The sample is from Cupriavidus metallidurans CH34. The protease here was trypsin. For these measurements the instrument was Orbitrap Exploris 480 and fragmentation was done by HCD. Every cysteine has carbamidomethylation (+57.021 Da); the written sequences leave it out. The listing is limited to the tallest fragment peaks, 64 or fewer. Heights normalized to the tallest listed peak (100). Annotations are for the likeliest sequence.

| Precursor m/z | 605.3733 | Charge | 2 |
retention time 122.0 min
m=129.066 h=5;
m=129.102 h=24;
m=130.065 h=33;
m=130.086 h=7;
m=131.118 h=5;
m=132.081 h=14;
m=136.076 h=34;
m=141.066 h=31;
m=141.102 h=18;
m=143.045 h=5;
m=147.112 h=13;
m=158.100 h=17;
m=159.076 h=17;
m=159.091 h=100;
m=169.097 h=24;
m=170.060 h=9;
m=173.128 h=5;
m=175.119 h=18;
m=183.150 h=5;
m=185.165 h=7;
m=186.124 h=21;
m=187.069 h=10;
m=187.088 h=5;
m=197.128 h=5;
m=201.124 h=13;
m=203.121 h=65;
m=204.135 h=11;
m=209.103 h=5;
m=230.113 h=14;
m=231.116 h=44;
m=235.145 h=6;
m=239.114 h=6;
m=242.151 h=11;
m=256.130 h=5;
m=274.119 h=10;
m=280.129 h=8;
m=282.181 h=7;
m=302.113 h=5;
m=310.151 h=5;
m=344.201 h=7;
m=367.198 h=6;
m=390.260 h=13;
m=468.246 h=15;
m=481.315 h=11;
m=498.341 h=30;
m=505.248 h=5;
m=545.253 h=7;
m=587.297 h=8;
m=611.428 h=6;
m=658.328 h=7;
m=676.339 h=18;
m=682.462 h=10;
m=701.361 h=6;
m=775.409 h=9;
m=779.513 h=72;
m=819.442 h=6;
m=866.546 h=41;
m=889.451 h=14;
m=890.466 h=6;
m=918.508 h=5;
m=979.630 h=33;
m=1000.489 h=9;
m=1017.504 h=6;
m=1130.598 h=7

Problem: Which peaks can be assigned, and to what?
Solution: 175.119 y1; 203.121 a2; 231.116 b2; 256.130 int(SPA); 282.181 int(PAI); 344.201 b3; 390.260 y7²⁺; 481.315 y4-NH3; 498.341 y4; 611.428 y5; 682.462 y6; 779.513 y7; 866.546 y8; 979.630 y9

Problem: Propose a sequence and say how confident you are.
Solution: MVLSPAIPILR (confident)

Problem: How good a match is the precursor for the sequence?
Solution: Expected m/z 605.3730; deviation +0.5 ppm.

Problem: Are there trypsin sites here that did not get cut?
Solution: None.

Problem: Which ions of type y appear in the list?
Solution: y1, y4, y5, y6, y7, y8 and y9.

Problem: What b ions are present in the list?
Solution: b2 and b3.